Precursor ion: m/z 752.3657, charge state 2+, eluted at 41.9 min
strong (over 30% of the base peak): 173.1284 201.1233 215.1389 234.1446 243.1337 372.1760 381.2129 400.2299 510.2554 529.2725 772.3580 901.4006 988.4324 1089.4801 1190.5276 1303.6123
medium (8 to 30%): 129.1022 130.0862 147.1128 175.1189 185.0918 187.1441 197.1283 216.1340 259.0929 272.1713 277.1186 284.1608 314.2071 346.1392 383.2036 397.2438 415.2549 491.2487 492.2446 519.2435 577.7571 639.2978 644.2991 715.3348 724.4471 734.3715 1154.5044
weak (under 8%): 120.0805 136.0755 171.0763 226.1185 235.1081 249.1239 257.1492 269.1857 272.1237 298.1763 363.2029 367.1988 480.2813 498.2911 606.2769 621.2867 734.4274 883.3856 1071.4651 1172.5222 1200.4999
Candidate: SLLTTSEGADEPQR
Match confidence: very high, 99%
Also possible: -
PTMs: none; Chemical formula: C61H102N18O26; Matched intensity: 59%; Bonds covered: 11 of 13; From protein: Galactokinase (GALK1, P51570); Protein's organism: Homo sapiens; Measured neutral mass: 1502.717 Da
Matched peaks: 173.1284 a2, 175.1189 y1, 187.1441 int(LT-CO), 197.1283 int(LT-H2O), 201.1233 b2, 215.1389 int(LT), 226.1185 int(PQ), 314.2071 b3, 383.2036 y3-NH3, 397.2438 b4-H2O, 400.2299 y3, 415.2549 b4, 498.2911 b5-H2O, 529.2725 y4, 644.2991 y5, 715.3348 y6, 772.3580 y7, 883.3856 y8-H2O, 901.4006 y8, 988.4324 y9, 1071.4651 y10-H2O, 1089.4801 y10, 1172.5222 y11-H2O, 1190.5276 y11, 1303.6123 y12

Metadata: Origin (species): Homo sapiens. The sample: clinical group: histologically normal; time: fetal; material: liver; extract: basic reversed-phase peptide fractionation; method: basic reversed-phase fractionation, LTQ Orbitrap Elite; fraction: 17. Fragmentation: HCD.